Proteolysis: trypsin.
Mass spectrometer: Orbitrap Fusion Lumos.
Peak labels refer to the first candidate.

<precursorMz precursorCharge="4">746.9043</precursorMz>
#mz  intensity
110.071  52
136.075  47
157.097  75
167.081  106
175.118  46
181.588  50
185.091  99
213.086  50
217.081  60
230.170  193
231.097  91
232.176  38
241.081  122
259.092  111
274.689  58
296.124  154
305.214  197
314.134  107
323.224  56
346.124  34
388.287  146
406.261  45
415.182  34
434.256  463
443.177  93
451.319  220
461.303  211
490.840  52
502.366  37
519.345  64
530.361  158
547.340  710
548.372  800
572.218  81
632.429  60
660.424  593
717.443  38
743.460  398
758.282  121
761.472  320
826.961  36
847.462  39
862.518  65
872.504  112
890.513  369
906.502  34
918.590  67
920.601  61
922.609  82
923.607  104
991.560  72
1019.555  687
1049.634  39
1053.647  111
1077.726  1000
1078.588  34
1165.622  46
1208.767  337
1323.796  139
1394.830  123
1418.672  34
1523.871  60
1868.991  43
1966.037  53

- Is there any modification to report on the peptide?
  Modified: yes (a TMTpro tag on the N-terminus, a TMTpro tag on K16 and a TMTpro tag on K18).

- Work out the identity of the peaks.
  451.32 [y1]; 548.37 [y2]; 274.69 [y2^2]; 490.84 [y3^2]; 1077.73 [y4]; 1208.77 [y5]; 1323.80 [y6]; 1394.83 [y7]; 1523.87 [y8]; 826.96 [y9^2]; 1868.99 [y11]; 1966.04 [y12]; 434.26 [b1]; 547.34 [b2]; 660.42 [b3]; 761.47 [b4]; 890.51 [b5]; 1019.56 [b6]; 530.36 [y2-18]; 743.46 [b4-18]; 872.50 [b5-18]; 406.26 [a1]; 519.35 [a2]; 632.43 [a3]; 862.52 [a5]; 991.56 [a6]; 157.10 [internal-PS-28]; 167.08 [internal-PS-18]; 185.09 [internal-PS]; 213.09 [internal-TE-18]; 217.08 [internal-SE]; 231.10 [internal-TE]; 241.08 [internal-EE-18]; 259.09 [internal-EE]; 296.12 [internal-EPS-18]; 314.13 [internal-EPS]; 346.12 [internal-SEE]; 443.18 [internal-EEPS]; 572.22 [internal-PSEEE]; 305.21 [intact tag]

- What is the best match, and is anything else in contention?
  [TMTpro]-EIITEEPSEEEADMPK[TMTpro]PK[TMTpro]
Confidence: confident

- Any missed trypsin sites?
  Missed sites: 0.

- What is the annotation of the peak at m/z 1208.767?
  It is y5 at m/z 1208.767: the last 5 residues (MPKPK), charge 1+.

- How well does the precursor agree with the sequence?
  The calculated m/z comes out at 746.9043, for an error of 0.0 ppm.

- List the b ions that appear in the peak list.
  b1, b2, b3, b4, b5 and b6.